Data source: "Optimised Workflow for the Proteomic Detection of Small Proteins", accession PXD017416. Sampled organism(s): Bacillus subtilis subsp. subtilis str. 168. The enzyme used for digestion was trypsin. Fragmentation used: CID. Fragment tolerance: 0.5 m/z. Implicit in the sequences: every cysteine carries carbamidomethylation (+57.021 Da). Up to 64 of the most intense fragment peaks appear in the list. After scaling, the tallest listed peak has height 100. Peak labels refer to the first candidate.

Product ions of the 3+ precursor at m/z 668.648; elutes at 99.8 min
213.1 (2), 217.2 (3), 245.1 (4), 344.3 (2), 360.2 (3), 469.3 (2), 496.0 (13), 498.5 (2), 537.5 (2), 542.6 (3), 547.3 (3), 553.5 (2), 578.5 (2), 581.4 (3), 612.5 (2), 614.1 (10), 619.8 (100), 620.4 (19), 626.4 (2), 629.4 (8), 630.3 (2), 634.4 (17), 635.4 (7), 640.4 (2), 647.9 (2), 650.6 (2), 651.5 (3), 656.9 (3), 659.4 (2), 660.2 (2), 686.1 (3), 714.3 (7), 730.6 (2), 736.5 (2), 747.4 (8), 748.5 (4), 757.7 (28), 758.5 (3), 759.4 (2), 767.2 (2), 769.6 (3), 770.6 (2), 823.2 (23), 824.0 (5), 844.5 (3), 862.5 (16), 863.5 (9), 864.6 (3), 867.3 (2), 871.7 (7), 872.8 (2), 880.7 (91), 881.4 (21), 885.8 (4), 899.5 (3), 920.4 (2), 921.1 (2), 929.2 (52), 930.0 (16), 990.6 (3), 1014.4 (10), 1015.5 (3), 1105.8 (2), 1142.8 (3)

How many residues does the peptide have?
Residues: 18.

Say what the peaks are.
217.2 a_2, 245.1 b_2, 360.2 b_3, 496.0 y_9++, 547.3 y_5, 553.5 y_10++, 619.8 y_17+++, 620.4 b_11-H2O++, 629.4 b_11++, 634.4 y_6, 635.4 y_6 isotope, 686.1 b_12++, 747.4 y_7, 757.7 y_14++, 823.2 y_15++, 844.5 y_8-H2O, 862.5 y_8, 863.5 y_8 isotope, 880.7 y_16++, 899.5 b_8, 929.2 y_17++, 990.6 y_9, 1014.4 b_9, 1015.5 b_9 isotope

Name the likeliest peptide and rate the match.
- FPDMSSAYDKDLSSLAEK [99%]

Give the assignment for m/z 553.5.
The signal at m/z 553.5 is annotated y_10++: the last 10 residues (DKDLSSLAEK), charge 2+.

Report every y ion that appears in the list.
y5, y6, y7, y8, y9, y10, y14, y15, y16 and y17.

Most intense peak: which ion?
You are looking at y_17+++ at m/z 619.8, which corresponds to the last 17 residues (PDMSSAYDKDLSSLAEK), charge 3+.

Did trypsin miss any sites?
1 in total, after K10.